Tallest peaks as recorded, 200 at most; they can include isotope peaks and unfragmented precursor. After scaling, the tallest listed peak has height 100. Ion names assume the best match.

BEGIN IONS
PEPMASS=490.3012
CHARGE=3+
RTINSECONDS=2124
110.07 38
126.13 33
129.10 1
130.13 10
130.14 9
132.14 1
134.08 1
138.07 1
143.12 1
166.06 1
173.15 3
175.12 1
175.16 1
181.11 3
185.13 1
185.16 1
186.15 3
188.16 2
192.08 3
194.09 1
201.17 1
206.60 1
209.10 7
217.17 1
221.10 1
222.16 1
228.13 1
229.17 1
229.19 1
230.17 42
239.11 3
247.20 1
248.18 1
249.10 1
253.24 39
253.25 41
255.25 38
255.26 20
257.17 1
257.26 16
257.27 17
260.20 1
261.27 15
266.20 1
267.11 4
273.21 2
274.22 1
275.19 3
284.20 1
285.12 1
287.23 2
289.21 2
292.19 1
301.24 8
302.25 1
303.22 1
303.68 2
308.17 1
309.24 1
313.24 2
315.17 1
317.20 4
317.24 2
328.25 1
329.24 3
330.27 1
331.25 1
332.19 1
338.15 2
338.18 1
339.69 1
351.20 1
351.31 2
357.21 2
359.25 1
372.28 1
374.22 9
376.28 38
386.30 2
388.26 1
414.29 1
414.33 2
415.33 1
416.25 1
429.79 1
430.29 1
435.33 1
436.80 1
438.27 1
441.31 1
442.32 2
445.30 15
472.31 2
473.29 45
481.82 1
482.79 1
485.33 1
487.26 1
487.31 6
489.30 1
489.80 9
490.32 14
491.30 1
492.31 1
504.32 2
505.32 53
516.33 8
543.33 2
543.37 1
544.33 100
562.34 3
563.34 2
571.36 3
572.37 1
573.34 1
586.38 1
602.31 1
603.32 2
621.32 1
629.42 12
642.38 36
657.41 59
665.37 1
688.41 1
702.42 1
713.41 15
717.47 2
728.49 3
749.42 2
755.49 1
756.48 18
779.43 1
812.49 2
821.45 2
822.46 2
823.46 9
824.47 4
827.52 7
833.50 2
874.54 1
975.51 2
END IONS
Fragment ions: 376.28 y1 +K[+229.1629], 505.32 y2 +E, 642.38 y3 +H, 713.41 y4 +A, 357.21 y4^2, 812.49 y5 +V, 317.20 b1 +[+229.1629]-S, 374.22 b2 +G, 473.29 b3 +V, 544.33 b4 +A, 657.41 b5 +L, 756.48 b6 +V, 827.52 b7 +A, 482.79 b8^2 +H, 359.25 y1-NH3, 487.31 y2-H2O, 289.21 a1, 445.30 a3, 516.33 a4, 629.42 a5, 728.49 a6, 181.11 int(AH-CO), 185.13 int(AL), 209.10 int(AH), 228.13 int(GVA), 239.11 int(HE-CO), 249.10 int(HE-H2O), 267.11 int(HE), 284.20 int(VAL), 308.17 int(VAH), 338.15 int(AHE), 110.07 immonium H, 230.17 intact tag, 126.13 reporter, 130.13 reporter, 130.14 reporter
Best candidate: [+229.1629]-SGVALVAHEK[+229.1629] (0.99)
Modified residues: a TMT 6/10/11-plex tag on the N-terminus and a TMT 6/10/11-plex tag on K10
Bonds covered: 9 of 9
Source protein: glycine--tRNA ligase (KIW84_036266, A0A9D4Y4F8)
Neutral mass: 1467.882 Da
Residues whose order the peaks leave open: none

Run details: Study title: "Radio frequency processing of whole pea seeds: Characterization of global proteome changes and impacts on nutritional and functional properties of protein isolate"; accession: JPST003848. The material is from Lathyrus oleraceus subsp. oleraceus. Sample details: material: seed protein isolate. Digestion was done with trypsin. Source instrument: Q Exactive.